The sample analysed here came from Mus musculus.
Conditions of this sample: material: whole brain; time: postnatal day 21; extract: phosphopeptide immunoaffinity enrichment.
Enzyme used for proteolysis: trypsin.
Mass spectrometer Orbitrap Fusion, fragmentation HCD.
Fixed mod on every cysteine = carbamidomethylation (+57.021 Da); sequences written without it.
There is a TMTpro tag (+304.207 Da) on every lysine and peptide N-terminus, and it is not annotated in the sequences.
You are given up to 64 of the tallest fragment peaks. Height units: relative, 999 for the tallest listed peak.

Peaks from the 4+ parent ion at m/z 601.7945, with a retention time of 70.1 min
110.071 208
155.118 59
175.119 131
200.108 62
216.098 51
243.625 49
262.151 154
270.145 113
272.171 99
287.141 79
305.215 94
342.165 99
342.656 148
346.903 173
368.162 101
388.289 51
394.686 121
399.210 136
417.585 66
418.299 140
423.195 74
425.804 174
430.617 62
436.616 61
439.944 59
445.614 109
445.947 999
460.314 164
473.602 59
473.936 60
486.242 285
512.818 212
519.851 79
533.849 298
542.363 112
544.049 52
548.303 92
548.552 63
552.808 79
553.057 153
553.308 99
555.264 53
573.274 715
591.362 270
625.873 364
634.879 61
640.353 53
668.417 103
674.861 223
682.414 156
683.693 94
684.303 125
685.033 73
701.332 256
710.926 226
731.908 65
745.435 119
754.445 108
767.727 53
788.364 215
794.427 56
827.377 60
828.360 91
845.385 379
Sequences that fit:
- IKS[Phospho]FDS[Phospho]LGSQSSHSR (high)
Mods: phosphorylation on S3 and phosphorylation on S6; Calculated mass: 2403.1482 Da; Precursor error: +0.3 ppm; Matched intensity: 52%; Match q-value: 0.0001; Precursor neutral mass: 2403.149 Da; Order not fixed by the main ion series: S3-D5, S6-L7
Peak identities: {"573.274": "y5", "845.385": "y8", "533.849": "b4-H3PO4++", "486.242": "y4", "591.362": "b5-H3PO4++", "701.332": "y6", "674.861": "b6-H3PO4++", "788.364": "y7", "110.071": "Imm-H", "425.804": "b2++", "460.314": "b3-H3PO4++", "262.151": "y2", "342.656": "y6-NH3++", "418.299": "b1", "399.210": "y3", "175.119": "y1", "684.303": "y6-NH3", "394.686": "y7++", "342.165": "y6-H2O++", "305.215": "tag ion", "828.360": "y8-NH3", "287.141": "y5++", "423.195": "y8++", "200.108": "y3++", "827.377": "y8-H2O", "640.353": "b5++", "555.264": "y5-H2O", "216.098": "internal SQ", "243.625": "y4++"}